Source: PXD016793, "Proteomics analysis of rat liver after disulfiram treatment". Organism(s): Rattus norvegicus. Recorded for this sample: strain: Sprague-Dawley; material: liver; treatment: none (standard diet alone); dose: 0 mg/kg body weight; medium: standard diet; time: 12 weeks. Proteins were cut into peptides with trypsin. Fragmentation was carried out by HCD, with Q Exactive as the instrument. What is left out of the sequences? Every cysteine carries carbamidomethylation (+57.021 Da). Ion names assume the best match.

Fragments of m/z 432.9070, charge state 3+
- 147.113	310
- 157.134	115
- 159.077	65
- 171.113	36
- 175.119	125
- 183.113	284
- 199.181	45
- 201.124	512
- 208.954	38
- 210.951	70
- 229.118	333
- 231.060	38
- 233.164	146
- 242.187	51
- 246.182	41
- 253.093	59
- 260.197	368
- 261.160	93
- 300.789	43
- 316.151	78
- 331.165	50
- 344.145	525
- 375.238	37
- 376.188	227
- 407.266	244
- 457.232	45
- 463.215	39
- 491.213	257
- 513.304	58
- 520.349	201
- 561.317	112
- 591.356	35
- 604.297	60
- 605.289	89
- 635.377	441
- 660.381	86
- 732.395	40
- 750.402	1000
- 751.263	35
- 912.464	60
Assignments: 175.119 y1+; 375.238 y3+; 561.317 y4+; 660.381 y5+; 912.464 y7+; 159.077 b2+
Peptide call: SALLDHVWVTR
Probability: 90%
Modified residues: none
Formula: C59H93N17O16
Monoisotopic mass: 1295.6986 Da
Intensity explained: 7%
Residues the ladder does not order: S1-A2, D5-H6, V9-T10